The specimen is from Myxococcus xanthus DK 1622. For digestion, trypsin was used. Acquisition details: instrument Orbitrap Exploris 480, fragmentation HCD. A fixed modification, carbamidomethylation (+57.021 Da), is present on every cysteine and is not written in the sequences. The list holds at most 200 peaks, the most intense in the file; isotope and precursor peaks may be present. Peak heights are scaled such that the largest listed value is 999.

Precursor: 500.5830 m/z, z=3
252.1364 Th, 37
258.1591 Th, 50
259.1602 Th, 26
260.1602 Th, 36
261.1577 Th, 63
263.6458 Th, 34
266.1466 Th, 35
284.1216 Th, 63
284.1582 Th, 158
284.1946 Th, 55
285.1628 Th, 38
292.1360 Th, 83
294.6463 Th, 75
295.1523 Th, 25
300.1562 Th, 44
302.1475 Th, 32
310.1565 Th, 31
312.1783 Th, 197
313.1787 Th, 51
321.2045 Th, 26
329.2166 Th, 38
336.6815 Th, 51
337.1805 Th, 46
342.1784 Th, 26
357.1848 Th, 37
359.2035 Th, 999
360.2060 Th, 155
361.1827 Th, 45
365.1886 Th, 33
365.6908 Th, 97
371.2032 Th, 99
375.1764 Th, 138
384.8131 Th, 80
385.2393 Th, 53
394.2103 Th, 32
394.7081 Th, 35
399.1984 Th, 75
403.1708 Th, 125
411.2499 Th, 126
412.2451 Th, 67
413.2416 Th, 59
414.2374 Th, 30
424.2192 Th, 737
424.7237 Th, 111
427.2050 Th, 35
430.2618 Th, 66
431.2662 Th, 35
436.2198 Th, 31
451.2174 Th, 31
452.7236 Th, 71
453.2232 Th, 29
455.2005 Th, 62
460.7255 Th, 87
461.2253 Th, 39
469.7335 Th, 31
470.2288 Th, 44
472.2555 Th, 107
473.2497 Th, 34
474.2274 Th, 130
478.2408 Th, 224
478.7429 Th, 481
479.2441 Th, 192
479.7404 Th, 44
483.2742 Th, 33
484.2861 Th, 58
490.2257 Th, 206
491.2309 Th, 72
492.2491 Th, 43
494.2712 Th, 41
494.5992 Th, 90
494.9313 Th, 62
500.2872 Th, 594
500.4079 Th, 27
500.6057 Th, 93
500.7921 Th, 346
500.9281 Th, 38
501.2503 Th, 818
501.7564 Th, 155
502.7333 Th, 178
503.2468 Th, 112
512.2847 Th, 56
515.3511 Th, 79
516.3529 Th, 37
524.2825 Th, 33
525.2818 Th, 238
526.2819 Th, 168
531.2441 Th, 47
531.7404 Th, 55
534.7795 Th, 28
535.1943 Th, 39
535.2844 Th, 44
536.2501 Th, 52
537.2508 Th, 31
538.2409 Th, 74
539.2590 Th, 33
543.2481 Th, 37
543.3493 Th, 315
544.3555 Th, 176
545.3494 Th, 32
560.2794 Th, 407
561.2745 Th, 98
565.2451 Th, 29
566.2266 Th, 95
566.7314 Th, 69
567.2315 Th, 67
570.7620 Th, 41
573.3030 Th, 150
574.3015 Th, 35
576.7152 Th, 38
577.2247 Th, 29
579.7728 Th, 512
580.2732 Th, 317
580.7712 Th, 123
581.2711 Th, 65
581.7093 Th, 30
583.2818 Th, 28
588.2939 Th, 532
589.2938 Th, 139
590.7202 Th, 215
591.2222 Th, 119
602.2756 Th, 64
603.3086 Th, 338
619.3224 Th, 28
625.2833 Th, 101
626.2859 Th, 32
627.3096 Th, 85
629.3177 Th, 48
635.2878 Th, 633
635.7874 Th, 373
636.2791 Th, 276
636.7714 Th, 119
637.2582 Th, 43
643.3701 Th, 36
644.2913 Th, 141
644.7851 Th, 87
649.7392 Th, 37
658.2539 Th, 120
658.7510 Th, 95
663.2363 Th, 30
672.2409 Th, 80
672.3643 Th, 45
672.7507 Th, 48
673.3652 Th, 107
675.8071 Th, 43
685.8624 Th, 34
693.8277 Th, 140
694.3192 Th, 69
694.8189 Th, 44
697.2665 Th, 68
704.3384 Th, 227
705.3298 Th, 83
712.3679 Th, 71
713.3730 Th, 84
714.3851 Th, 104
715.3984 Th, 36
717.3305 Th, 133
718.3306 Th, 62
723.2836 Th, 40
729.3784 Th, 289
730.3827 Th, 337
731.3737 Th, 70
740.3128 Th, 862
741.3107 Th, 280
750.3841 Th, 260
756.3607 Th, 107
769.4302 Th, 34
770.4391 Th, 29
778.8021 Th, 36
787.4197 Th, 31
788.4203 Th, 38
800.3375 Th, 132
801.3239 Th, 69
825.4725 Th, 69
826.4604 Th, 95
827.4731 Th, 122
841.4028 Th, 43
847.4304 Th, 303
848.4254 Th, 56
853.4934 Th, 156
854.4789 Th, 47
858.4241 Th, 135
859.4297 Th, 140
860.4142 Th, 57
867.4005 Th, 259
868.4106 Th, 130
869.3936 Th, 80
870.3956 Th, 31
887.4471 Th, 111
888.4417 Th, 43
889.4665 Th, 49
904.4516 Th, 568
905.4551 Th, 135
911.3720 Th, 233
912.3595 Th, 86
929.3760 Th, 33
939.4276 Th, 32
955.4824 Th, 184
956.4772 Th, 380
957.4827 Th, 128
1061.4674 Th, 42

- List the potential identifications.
  * LVEPGHYMVDPSR (prob. 99%)

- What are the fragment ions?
  359.2035 is y3, 635.2878 is y11-H2O++, 579.7728 is y10++, 635.7874 is y11-H2O++ isotope, 580.2732 is y10++ isotope, 867.4005 is y7, 704.3384 is y6, 502.7333 is y8++, 360.2060 is y3 isotope, 573.3030 is y5, 644.2913 is y11++, 693.8277 is y12++, 868.4106 is y7 isotope, 474.2274 is y4, 580.7712 is y10++ 2nd isotope, 581.2711 is y10++ 3rd isotope, 284.1216 is internal EPG, 455.2005 is internal PGHY, 531.2441 is y9++, 570.7620 is y10-H2O++, 574.3015 is y5 isotope, 342.1784 is y3-NH3
Further peaks fit a co-eluting peptide: KLSTLPEGFNVHR/3 at m/z 499.94, with 312.1783 is y2, 329.2166 is b3, 430.2618 is b4, 543.3493 is b5, 729.3784 is y6, 826.4604 is b8, 858.4241 is y7